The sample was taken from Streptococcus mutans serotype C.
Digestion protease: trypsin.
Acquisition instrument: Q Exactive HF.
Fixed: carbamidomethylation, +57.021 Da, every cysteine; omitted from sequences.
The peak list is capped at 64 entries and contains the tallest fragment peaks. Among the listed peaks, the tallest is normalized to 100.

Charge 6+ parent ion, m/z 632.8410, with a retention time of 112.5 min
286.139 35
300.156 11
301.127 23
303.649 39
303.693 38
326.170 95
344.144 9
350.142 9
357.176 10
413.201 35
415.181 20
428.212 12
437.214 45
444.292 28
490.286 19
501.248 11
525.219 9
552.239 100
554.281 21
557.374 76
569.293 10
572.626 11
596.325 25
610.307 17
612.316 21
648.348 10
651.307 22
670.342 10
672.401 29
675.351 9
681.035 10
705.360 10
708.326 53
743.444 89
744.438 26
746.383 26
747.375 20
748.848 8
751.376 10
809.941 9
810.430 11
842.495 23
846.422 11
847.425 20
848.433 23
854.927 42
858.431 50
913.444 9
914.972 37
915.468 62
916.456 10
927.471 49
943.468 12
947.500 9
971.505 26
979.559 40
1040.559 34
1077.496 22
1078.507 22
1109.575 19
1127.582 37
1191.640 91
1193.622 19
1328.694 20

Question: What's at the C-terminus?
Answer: That is arginine (R).

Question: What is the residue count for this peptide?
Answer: The peptide is 34 residues long.

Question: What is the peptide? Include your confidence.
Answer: ALNELEKEISPLDLDAVIISHYHPDHVADLGVLR [99%]

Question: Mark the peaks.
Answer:
mz,ion
286.14,DAV internal
300.16,LDA internal
301.13,HY internal
326.17,PLD internal
344.14,DLD internal
350.14,HPD internal
357.18,LNE internal
413.20,SPLD internal
415.18,DLDA internal
428.21,b4
444.29,y4
490.29,y9++
525.22,SHYH internal
554.28,PLDLD internal
557.37,y5
572.63,y15+++
596.33,y11++
610.31,y16+++
670.34,b6
672.40,y6
681.04,y18+++
743.44,y7
746.38,y13++
842.50,y8
858.43,y15++
914.97,y16++
915.47,y16++ isotope
927.47,b8
971.51,y17++
979.56,y9
1040.56,b9
1109.58,b10-H2O
1127.58,b10
1191.64,y11
1328.69,y12

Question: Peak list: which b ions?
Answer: b4, b6, b8, b9 and b10.

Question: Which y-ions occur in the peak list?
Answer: y4, y5, y6, y7, y8, y9, y11, y12, y13, y15, y16, y17 and y18.

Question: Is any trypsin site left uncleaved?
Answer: Uncut after K7; total 1.